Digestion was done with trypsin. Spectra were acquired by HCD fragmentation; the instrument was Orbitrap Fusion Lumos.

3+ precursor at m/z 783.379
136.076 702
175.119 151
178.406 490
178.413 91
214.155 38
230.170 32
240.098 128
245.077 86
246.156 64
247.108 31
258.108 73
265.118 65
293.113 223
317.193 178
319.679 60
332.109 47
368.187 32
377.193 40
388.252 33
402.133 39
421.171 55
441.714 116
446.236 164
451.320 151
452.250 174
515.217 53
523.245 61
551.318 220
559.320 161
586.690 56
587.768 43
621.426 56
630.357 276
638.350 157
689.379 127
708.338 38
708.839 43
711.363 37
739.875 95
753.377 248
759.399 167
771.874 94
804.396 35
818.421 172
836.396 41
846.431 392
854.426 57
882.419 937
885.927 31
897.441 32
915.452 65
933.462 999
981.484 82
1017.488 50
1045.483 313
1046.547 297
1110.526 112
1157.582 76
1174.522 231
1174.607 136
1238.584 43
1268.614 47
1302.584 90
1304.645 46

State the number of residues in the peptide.
18 residues.

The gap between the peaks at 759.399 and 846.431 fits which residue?
Gap of 87.032 observed, consistent with residue mass 87.032 for serine (S).

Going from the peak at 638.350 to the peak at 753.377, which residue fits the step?
It works out to 115.027, which fits aspartate (D) (residue mass 115.027).

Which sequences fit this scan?
[TMTpro]-M[Oxidation]VSDEYEQLSSEALEAAR
Confidence in the match: firm

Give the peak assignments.
136.076: immonium Y, 175.119: y1, 240.098: internal EQ-H2O, 245.077: internal DE, 246.156: y2, 258.108: internal EQ, 265.118: internal EY-CO, 293.113: internal EY, 317.193: y3, 332.109: internal SDE, 421.171: internal YEQ, 446.236: y4, 452.250: b1, 551.318: b2, 559.320: y5, 630.357: y6, 638.350: b3, 689.379: b4-CH4SO, 753.377: b4, 759.399: y7, 818.421: b5-CH4SO, 846.431: y8, 854.426: a5, 882.419: b5, 915.452: y9-H2O, 933.462: y9, 981.484: b6-CH4SO, 1017.488: a6, 1045.483: b6, 1046.547: y10, 1110.526: b7-CH4SO, 1157.582: y11-NH3, 1174.522: b7, 1174.607: y11, 1238.584: b8-CH4SO, 1302.584: b8

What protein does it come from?
Ribosomal protein uL16-like (RPL10L, Q96L21), residues 52 to 69 (not unique: other genes encoding it, 1).